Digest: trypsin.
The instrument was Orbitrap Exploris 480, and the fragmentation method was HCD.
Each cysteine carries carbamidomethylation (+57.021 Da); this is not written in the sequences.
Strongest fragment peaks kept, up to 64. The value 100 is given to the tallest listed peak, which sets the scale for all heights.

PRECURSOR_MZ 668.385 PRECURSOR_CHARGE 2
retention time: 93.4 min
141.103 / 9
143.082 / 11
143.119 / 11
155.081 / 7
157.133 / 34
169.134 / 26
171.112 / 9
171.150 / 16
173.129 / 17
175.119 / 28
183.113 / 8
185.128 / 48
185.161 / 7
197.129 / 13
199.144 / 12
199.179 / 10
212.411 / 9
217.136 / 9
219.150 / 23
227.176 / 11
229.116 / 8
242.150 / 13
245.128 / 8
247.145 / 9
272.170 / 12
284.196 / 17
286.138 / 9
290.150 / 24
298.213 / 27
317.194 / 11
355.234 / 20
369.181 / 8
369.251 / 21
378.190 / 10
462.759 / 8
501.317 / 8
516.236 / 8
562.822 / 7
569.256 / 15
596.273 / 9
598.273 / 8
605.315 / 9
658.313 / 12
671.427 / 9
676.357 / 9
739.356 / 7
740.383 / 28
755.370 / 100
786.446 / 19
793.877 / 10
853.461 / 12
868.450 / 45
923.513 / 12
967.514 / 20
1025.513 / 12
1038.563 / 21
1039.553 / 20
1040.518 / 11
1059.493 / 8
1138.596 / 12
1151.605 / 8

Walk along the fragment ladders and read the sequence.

A neutral mass of 1334.755 Da follows from the precursor at m/z 668.385 with charge 2+.

y ions read from the C-terminal end; the starting point is water plus a proton (19.018):
y1 175.119: +156.101 = R
y3 317.194: +142.075 = a gap consistent with A + A
y ion 658.313: +341.119 = an unassigned stretch
y ion 755.370: +97.057 = P
y ion 868.450: +113.080 = L/I
y ion 967.514: +99.064 = V
y ion 1038.563: +71.049 = A
Gap from the last y ion to MH+: 297.20 = an unassigned stretch

Start at 1.007 (a proton) and follow the b series from the N-terminus:
b2 185.128: +184.121 = a gap that may be A + L/I (this step gives no order)
b3 298.213: +113.085 = L/I
b4 369.251: +71.038 = A

These singly charged ions give only part of the sequence: <184.121>LAVLP<341.119><142.075>R. L = Leu or Ile.

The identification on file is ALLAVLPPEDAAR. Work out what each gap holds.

- AL: calculated 184.121, observed 184.121
- PED: calculated 341.122, observed 341.119
- AA: calculated 142.074, observed 142.075
Whole peptide: calculated 1334.756 Da, measured 1334.755.

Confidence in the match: 0.99
Marked peaks: {"y1": 175.119, "y3": 317.194, "y6": 658.313, "y7": 755.370, "y7²⁺": 378.190, "y8": 868.450, "y9": 967.514, "y10": 1038.563, "b2": 185.128, "b3": 298.213, "b4": 369.251, "y7-H2O²⁺": 369.181, "a2": 157.133, "internal LAV": 284.196}